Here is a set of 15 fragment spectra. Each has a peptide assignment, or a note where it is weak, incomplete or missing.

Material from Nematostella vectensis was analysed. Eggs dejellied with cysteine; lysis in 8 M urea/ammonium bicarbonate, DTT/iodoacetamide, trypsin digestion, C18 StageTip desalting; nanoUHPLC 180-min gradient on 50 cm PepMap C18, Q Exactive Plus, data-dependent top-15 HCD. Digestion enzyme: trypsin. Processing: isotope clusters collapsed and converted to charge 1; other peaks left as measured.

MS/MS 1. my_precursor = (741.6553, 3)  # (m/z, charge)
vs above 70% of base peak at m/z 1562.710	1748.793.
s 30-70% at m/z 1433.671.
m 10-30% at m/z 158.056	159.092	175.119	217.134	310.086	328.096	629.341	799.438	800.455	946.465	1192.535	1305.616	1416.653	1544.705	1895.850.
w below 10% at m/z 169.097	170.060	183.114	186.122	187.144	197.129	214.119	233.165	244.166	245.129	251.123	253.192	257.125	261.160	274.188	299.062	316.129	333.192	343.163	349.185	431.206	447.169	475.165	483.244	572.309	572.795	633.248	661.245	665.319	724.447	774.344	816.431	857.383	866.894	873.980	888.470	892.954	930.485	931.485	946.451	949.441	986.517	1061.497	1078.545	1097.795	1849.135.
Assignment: C(pyrocam)SPFWEQLMDC(cam)AQQAGRR
Assignment confidence: 0.70
Other possibilities: something unlisted, 0.30
Fragment annotation: 1562.710 [y(13)], 1748.793 [y(14)], 1433.671 [y(12)], 1544.705 [y(13)-H2O], 1305.616 [y(11)], 946.465 [y(8)], 1895.850 [y(15)], 328.096 [b(3)], 159.092 [imm W], 1416.653 [y(12)-NH3], 217.134 [PF-CO internal], 1192.535 [y(10)], 175.119 [y(1)], 310.086 [b(3)-H2O], 447.169 [a(4)], 475.165 [b(4)], 257.125 [QQ internal], 245.129 [PF internal], 661.245 [b(5)], 1061.497 [y(9)], 633.248 [a(5)], 431.206 [PFW internal], 316.129 [WE internal]

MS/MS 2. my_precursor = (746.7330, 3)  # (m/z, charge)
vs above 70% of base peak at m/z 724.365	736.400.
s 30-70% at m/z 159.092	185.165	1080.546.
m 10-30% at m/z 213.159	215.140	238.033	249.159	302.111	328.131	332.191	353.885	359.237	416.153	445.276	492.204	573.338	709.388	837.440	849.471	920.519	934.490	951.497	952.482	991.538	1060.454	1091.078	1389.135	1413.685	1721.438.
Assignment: VINDATIVSIMC(cam)ALYQLGQK picked at isotope +1
Assignment confidence: 0.90
Molecular formula: C98H165N25O30S2 | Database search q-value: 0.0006 | Protein match: Uncharacterized protein (NEMVEDRAFT_v1g78945, A7RES5) | Organism: Nematostella vectensis
Fragment annotation: 736.400 [y(6)], 185.165 [a(2)], 1080.546 [y(9)], 332.191 [y(3)], 709.388 [b(7)-H2O], 445.276 [y(4)], 920.519 [y(8)], 213.159 [b(2)], 215.140 [TI internal], 573.338 [y(5)], 849.471 [y(7)]

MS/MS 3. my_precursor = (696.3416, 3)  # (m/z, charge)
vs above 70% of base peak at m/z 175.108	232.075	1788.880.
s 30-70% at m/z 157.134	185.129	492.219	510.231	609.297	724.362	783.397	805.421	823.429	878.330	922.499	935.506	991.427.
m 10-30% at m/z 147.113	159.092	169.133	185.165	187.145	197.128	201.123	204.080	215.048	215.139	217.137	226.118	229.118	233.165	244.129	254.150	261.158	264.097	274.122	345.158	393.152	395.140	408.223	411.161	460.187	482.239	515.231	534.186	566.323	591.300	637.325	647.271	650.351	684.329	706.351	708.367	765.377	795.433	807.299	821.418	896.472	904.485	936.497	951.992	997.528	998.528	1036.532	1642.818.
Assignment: AC(cam)IDMTDALVTLVGEHSVVG
Assignment confidence: 0.99
Molecular formula: C88H147N23O31S2 | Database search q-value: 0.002 | Protein match: Superoxide dismutase [Cu-Zn] (NEMVEDRAFT_v1g165732, A7S2P2) | Organism: Nematostella vectensis
Fragment annotation: 232.075 [b(2)], 175.108 [y(2)], 991.427 [b(9)], 878.330 [b(8)], 609.297 [y(6)-H2O], 805.421 [y(16)-H2O++], 783.397 [y(8)], 684.329 [y(7)], 460.187 [b(4)], 807.299 [b(7)], 411.161 [GEHS internal], 204.080 [a(2)], 765.377 [y(8)-H2O], 896.472 [y(9)], 345.158 [b(3)], 998.528 [y(10) 13C], 997.528 [y(10)]

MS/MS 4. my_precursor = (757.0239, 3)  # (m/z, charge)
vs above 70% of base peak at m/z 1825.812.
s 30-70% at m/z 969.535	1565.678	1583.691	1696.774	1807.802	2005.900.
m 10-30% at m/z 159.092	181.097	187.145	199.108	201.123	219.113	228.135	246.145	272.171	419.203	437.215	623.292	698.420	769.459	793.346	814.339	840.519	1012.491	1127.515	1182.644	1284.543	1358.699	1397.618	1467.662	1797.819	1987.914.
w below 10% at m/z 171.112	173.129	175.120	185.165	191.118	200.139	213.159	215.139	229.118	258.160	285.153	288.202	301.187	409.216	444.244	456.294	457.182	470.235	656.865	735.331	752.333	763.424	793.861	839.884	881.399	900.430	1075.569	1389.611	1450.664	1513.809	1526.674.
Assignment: EGIHWEFIDFGHDLEPTIN
Assignment confidence: 0.99
Molecular formula: C105H145N25O32 | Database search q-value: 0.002 | Protein match: Uncharacterized protein (NEMVEDRAFT_v1g93924, A7RUG0) | Organism: Nematostella vectensis
Fragment annotation: 1825.812 [b(15)], 1807.802 [b(15)-H2O], 1565.678 [b(13)-H2O], 1583.691 [b(13)], 2005.900 [b(17)-H2O], 1696.774 [b(14)], 1012.491 [b(8)], 187.145 [TI-CO internal], 437.215 [b(4)], 181.097 [PT-H2O internal], 623.292 [b(5)], 1127.515 [b(9)], 159.092 [imm W], 228.135 [y(2)-H2O], 1797.819 [a(15)], 419.203 [b(4)-H2O], 246.145 [y(2)], 219.113 [b(4)++], 199.108 [PT internal], 444.244 [y(4)], 215.139 [TI internal], 229.118 [y(2)-NH3], 881.399 [b(7)-H2O], 839.884 [b(14)-H2O++], 171.112 [GI internal], 409.216 [a(4)], 1450.664 [b(12)-H2O], 457.182 [DFGH internal], 752.333 [b(6)]

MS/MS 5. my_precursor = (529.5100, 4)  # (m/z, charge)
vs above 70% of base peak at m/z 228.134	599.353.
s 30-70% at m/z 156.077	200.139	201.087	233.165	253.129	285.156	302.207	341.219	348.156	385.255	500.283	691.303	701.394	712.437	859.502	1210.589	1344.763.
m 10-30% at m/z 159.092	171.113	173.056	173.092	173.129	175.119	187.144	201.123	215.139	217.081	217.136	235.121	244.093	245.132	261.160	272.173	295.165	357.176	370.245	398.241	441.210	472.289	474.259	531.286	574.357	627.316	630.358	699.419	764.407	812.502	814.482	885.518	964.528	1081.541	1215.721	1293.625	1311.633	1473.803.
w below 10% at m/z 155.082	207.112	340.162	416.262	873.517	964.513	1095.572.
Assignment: HKEQLQSLMDTLYSTSPH
Assignment confidence: 0.99
Molecular formula: C91H143N25O31S | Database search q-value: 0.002 | Protein match: Myosin motor domain-containing protein (NEMVEDRAFT_v1g4553, A7RUF9) | Organism: Nematostella vectensis
Fragment annotation: 253.129 [y(2)], 691.303 [y(6)], 1210.589 [b(10)], 156.077 [y(1)], 1293.625 [b(11)-H2O], 235.121 [y(2)-H2O], 1311.633 [b(11)], 441.210 [y(4)], 964.528 [b(8)], 764.407 [b(6)], 340.162 [y(3)], 1095.572 [b(9)]

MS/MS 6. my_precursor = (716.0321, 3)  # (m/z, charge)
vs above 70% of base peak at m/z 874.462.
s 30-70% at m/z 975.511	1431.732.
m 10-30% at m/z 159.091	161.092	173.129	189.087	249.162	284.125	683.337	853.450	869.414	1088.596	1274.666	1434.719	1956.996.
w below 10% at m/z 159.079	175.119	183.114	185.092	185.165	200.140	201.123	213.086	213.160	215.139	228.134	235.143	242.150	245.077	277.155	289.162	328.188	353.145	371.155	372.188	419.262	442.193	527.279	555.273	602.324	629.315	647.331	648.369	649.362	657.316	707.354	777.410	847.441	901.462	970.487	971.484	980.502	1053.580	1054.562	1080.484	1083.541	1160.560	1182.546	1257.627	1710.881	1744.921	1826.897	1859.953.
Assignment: TSPDASALQWLTPEQTSGKK picked at isotope +1
Assignment confidence: 0.99
Molecular formula: C93H149N25O33 | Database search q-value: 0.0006 | Protein match: Leukotriene A(4) hydrolase (NEMVEDRAFT_v1g247046, A7SS27) | Organism: Nematostella vectensis
Fragment annotation: 874.462 [y(8)], 975.511 [y(9)], 159.091 [imm W], 161.092 [a(2)], 1274.666 [y(11)], 1956.996 [y(18)], 1088.596 [y(10)], 284.125 [PDA internal], 189.087 [b(2)], 213.086 [PD internal], 442.193 [PDASA internal], 1744.921 [y(16)], 1859.953 [y(17)], 648.369 [y(6)], 185.092 [SP internal], 777.410 [y(7)], 419.262 [y(4)], 215.139 [LT internal], 242.150 [LQ internal], 970.487 [y(18)-NH3++], 371.155 [SPDA internal]

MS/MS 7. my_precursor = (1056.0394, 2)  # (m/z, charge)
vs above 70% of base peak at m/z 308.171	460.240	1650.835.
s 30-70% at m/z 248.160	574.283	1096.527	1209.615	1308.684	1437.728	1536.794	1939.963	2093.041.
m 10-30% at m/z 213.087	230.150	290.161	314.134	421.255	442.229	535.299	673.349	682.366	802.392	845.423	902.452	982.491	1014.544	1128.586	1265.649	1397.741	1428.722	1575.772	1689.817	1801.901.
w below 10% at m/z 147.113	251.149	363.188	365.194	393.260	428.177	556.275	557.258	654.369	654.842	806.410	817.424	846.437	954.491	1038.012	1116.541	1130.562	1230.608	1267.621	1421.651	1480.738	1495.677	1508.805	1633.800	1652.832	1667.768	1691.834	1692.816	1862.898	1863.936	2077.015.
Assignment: GIHLNFYHNLVEVNPDTK picked at isotope +1
Assignment confidence: 0.99
Molecular formula: C96H144N26O28 | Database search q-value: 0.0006 | Protein match: Sulfide:quinone oxidoreductase, mitochondrial (NEMVEDRAFT_v1g157740, A7REX4) | Organism: Nematostella vectensis
Fragment annotation: 460.240 [y(4)], 308.171 [b(3)], 1650.835 [b(14)], 248.160 [y(2)], 1437.728 [b(12)], 1536.794 [b(13)], 574.283 [y(5)], 1939.963 [y(16)], 1209.615 [b(10)], 1308.684 [b(11)], 1096.527 [b(9)], 1689.817 [y(14)], 290.161 [b(3)-H2O], 682.366 [b(6)], 802.392 [y(7)], 1265.649 [y(11)], 673.349 [y(6)], 421.255 [b(4)], 982.491 [b(8)], 1428.722 [y(12)], 1128.586 [y(10)], 535.299 [b(5)], 845.423 [b(7)], 1575.772 [y(13)], 442.229 [y(4)-H2O], 314.134 [PDT internal], 1014.544 [y(9)], 230.150 [y(2)-H2O], 213.087 [PD internal], 251.149 [IH internal], 557.258 [y(5)-NH3], 393.260 [a(4)], 654.842 [b(11)++], 954.491 [a(8)], 363.188 [y(3)], 654.369 [a(6)], 147.113 [y(1)], 556.275 [y(5)-H2O], 1633.800 [b(14)-NH3], 365.194 [HLN internal], 1508.805 [a(13)], 428.177 [NPDT internal]

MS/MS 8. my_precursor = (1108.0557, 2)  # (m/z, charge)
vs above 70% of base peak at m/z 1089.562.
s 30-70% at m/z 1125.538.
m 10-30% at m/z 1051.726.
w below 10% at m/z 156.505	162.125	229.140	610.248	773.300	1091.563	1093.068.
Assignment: no reliable match

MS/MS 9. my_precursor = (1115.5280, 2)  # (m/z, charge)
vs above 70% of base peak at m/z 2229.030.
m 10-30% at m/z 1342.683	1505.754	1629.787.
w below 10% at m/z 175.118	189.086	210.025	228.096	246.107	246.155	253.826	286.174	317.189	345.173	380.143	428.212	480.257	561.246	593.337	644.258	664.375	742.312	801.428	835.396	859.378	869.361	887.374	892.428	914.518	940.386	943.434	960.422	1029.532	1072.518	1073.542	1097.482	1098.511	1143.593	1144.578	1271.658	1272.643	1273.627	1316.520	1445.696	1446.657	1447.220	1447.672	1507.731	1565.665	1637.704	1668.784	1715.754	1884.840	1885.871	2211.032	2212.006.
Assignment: TSGVTDYYAQNDLHALYAAR picked at isotope +1
Assignment confidence: 0.40
Other possibilities: TSGVTDYYAQN(deam)DLHALYAAR, 0.35; TSGVTDYYAQ(deam)NDLHALYAAR, 0.10
The 1 Da shift has two readings: isotope or deamidation.
Protein match: methylcrotonoyl-CoA carboxylase (NEMVEDRAFT_v1g204823, A7S0B5) | Organism: Nematostella vectensis
Fragment annotation, taking the likeliest candidate: 1342.683 [y(12)], 1505.754 [y(13)], 801.428 [y(7)], 664.375 [y(6)], 1271.658 [y(11)], 480.257 [y(4)], 914.518 [y(8)], 317.189 [y(3)], 1143.593 [y(10)], 593.337 [y(5)], 1029.532 [y(9)], 175.118 [y(1)], 1884.840 [y(16)], 228.096 [b(3)-H2O], 345.173 [b(4)], 246.155 [y(2)], 246.107 [b(3)], 189.086 [b(2)], 1668.784 [y(14)], 859.378 [a(8)], 887.374 [b(8)], 940.386 [b(9)-H2O], 892.428 [y(15)++], 869.361 [b(8)-H2O], 1565.665 [b(14)], 380.143 [TDY internal], 428.212 [b(5)-H2O], 561.246 [b(6)]

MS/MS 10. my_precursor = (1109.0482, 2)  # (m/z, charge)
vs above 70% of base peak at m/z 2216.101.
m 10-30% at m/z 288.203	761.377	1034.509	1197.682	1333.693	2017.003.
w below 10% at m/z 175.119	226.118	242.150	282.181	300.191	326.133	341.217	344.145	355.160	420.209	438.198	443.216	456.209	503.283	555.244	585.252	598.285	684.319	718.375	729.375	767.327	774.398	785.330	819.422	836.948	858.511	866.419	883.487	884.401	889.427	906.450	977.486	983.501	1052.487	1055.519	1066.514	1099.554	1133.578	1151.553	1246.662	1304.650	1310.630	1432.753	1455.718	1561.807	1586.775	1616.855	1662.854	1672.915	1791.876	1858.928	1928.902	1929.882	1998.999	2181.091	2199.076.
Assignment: NKDGEWVLEIRDPSSSDLR picked at isotope +1
Assignment confidence: 0.85
Other possibilities: something unlisted, 0.15
Molecular formula: C94H150N28O34 | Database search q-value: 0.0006 | Protein match: Uncharacterized protein (NEMVEDRAFT_v1g202596, A7RV52) | Organism: Nematostella vectensis
Fragment annotation: 2216.101 [precursor], 288.203 [y(2)], 761.377 [y(7)], 1858.928 [y(16)], 1455.718 [b(12)], 226.118 [b(2)-NH3], 1928.902 [b(17)], 1099.554 [precursor-H2O++], 175.119 [y(1)]

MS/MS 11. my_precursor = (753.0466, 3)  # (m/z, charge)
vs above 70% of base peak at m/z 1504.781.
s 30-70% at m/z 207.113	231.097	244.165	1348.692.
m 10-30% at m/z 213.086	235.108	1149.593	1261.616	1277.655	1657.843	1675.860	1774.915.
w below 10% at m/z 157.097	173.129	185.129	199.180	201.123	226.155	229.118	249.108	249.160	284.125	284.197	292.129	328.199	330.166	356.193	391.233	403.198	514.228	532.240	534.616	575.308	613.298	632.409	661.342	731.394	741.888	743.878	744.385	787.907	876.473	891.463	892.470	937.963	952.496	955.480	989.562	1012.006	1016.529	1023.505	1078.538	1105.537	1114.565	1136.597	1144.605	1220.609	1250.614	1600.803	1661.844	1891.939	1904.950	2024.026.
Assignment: AYGPGLQHAQLNKPADFTVET
Assignment confidence: 0.90
Molecular formula: C101H153N27O32 | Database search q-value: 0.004 | Protein match: Calponin-homology (CH) domain-containing protein (NEMVEDRAFT_v1g239614, A7RNL3) | Organism: Nematostella vectensis
Fragment annotation: 207.113 [a(2)], 231.097 [y(2)-H2O], 235.108 [b(2)], 1250.614 [b(12)], 284.125 [PAD internal], 1012.006 [y(19)++], 1023.505 [b(10)], 1891.939 [b(18)-H2O], 292.129 [b(3)], 1661.844 [b(16)], 249.108 [y(2)], 532.240 [PADFT internal], 1136.597 [b(11)], 330.166 [y(3)-H2O], 356.193 [QLN internal], 955.480 [b(18)++]

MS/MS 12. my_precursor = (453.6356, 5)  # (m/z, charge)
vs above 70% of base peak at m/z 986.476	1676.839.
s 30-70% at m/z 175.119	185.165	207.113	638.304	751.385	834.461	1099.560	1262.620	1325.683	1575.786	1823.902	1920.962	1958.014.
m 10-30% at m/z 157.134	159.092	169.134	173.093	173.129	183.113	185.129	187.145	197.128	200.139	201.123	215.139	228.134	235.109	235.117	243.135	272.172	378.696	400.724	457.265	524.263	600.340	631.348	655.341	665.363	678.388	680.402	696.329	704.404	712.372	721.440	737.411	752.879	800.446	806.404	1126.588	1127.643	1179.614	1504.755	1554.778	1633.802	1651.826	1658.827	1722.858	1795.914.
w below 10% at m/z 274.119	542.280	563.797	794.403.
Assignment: AYAPVKEIEYITEHSSNRR picked at isotope +1
Assignment confidence: 0.99
Molecular formula: C99H155N29O32 | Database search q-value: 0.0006 | Protein match: RRM domain-containing protein (NEMVEDRAFT_v1g233029, A7SCX6) | Organism: Nematostella vectensis
Fragment annotation: 986.476 [y(8)], 1262.620 [y(10)], 207.113 [y(5)+++], 1099.560 [y(9)], 1958.014 [y(16)], 175.119 [y(1)], 1633.802 [y(13)], 1504.755 [y(12)], 696.329 [y(11)++], 378.696 [y(6)++], 752.879 [y(12)++], 235.109 [b(2)]

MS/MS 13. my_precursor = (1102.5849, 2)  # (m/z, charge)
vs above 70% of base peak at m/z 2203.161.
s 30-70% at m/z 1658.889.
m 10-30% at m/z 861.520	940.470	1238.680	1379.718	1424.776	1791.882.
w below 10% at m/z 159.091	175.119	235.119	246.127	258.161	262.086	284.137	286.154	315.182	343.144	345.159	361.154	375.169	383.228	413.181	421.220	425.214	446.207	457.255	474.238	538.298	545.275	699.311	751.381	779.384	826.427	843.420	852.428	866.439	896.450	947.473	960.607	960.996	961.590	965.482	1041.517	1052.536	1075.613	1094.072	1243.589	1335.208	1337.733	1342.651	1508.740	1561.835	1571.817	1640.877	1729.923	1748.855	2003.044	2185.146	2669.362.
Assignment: VTC(cam)IAPHSVYDVPLILSYR picked at isotope +1
Assignment confidence: 0.99
Molecular formula: C101H159N25O28S | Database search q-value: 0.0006 | Protein match: Tudor domain-containing protein (NEMVEDRAFT_v1g246510, A7SP53) | Organism: Nematostella vectensis
Fragment annotation: 2203.161 [precursor], 1658.889 [y(14)], 1424.776 [y(12)], 861.520 [y(7)], 1238.680 [y(10)], 1561.835 [y(13)], 1729.923 [y(15)], 235.119 [PH internal], 361.154 [b(3)], 343.144 [b(3)-H2O], 1342.651 [b(12)], 1075.613 [y(9)], 1243.589 [b(11)], 1337.733 [y(11)], 2003.044 [y(17)], 1640.877 [y(14)-H2O], 779.384 [b(7)], 474.238 [b(4)], 965.482 [b(9)], 538.298 [y(4)], 947.473 [b(9)-H2O], 545.275 [b(5)], 446.207 [TC(cam)IA internal], 175.119 [y(1)], 425.214 [y(3)], 345.159 [C(cam)IA internal], 375.169 [TC(cam)I internal], 699.311 [PHSVYD internal], 421.220 [PHSV internal], 262.086 [TC(cam) internal]

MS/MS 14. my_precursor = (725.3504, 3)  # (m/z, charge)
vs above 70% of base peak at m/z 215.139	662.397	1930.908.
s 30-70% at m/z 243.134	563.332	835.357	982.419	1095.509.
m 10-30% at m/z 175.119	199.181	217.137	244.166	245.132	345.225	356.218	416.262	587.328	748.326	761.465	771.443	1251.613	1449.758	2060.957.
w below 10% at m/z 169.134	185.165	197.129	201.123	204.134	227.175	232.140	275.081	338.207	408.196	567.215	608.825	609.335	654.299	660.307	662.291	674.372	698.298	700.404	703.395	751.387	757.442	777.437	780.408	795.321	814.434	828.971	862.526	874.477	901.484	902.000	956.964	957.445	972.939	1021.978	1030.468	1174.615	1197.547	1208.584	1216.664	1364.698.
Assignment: LEGGEEGHLDC(cam)NTVVFAIGR picked at isotope +1
Assignment confidence: 0.99
Molecular formula: C92H145N27O32S | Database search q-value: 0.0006 | Protein match: thioredoxin-disulfide reductase (NADPH) (NEMVEDRAFT_v1g188544, A7SDH7) | Organism: Nematostella vectensis
Fragment annotation: 1930.908 [y(18)], 662.397 [y(6)], 215.139 [a(2)], 243.134 [b(2)], 563.332 [y(5)], 761.465 [y(7)], 416.262 [y(4)], 175.119 [y(1)], 345.225 [y(3)], 1251.613 [y(11)], 1364.698 [y(12)], 275.081 [C(cam)N internal], 1021.978 [y(19)-NH3++], 956.964 [y(18)-H2O++], 232.140 [y(2)], 862.526 [y(8)], 1030.468 [y(19)++], 201.123 [TV internal], 957.445 [y(18)-NH3++], 751.387 [y(13)++]

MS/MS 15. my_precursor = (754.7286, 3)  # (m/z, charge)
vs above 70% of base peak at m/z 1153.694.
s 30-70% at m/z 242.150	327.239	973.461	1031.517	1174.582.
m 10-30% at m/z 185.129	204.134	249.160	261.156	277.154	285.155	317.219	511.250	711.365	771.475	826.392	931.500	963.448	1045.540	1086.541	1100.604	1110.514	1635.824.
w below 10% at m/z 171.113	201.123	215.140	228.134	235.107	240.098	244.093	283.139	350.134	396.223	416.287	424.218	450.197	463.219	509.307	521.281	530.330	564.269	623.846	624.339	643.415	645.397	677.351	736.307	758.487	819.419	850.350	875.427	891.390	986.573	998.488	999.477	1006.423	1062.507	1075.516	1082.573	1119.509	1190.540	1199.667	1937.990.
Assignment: IYADTIEQQVNSQQLNVLGK picked at isotope +1
Assignment confidence: 0.98
Molecular formula: C98H161N27O34 | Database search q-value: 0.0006 | Protein match: Succinate dehydrogenase assembly factor 3, mitochondrial (acn9, A7S1H9) | Organism: Nematostella vectensis
Fragment annotation: 1100.604 [y(10)], 249.160 [a(2)], 204.134 [y(2)], 317.219 [y(3)], 277.154 [b(2)], 771.475 [y(7)], 643.415 [y(6)], 564.269 [b(5)], 1062.507 [b(9)], 530.330 [y(5)], 677.351 [b(6)], 986.573 [y(9)], 1199.667 [y(11)], 416.287 [y(4)], 463.219 [b(4)]